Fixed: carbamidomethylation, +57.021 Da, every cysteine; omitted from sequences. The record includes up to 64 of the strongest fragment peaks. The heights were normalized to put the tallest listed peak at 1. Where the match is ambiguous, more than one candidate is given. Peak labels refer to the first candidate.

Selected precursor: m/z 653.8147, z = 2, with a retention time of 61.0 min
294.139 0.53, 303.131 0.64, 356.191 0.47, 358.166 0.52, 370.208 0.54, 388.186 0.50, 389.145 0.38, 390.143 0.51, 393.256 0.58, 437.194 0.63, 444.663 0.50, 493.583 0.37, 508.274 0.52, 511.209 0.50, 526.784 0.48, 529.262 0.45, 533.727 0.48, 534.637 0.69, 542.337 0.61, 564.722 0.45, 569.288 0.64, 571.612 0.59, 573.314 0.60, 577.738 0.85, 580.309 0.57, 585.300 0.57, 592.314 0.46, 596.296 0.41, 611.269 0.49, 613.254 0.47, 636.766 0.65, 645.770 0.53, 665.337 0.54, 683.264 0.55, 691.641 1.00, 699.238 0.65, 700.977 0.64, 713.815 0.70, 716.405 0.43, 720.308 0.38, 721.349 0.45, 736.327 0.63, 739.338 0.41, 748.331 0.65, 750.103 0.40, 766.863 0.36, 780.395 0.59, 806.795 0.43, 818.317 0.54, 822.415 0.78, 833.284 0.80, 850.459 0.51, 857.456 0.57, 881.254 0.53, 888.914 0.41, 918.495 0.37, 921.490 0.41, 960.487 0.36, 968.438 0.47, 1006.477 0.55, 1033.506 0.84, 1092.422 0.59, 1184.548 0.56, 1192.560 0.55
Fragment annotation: 716.405 y6 | 918.495 y8 +MA | 1033.506 y9 +D | 389.145 b3 +SWD
Proposed sequence: SWDMAVLEDIK [0.35]
Measured neutral mass: 1305.615 Da

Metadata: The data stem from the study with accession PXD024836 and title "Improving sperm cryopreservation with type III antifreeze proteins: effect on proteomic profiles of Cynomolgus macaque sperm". Conditions of this sample: organism: Macaca fascicularis; material: sperm. The digestion used trypsin. Recorded on timsTOF Pro.